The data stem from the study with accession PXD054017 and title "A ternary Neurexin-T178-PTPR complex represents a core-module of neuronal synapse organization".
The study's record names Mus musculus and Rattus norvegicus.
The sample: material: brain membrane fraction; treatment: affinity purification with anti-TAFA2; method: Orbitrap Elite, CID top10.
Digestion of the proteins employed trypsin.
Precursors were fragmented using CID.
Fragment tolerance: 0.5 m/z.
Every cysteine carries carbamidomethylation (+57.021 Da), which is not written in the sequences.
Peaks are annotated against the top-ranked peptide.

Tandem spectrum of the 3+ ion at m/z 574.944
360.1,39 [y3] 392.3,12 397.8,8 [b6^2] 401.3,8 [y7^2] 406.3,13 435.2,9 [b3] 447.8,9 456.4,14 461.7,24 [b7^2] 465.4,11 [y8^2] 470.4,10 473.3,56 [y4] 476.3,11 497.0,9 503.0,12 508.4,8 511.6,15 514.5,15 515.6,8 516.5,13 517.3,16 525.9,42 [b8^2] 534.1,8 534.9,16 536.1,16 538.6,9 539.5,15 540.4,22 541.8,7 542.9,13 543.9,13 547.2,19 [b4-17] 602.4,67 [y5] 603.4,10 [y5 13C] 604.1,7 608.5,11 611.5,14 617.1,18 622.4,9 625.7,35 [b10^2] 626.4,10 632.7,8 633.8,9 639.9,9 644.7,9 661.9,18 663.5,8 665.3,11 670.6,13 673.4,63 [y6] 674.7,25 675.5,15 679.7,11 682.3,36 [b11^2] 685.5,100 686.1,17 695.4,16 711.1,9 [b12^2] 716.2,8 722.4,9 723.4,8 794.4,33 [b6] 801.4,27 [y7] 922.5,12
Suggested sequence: YDREMVQQAELGQR (99%)
Monoisotopic mass: 1721.8155 Da
Matched intensity: 43%
Cleavages seen: 8 of 13
Stretches of unproven order: Y1-R3, E4-V6, Q13-R14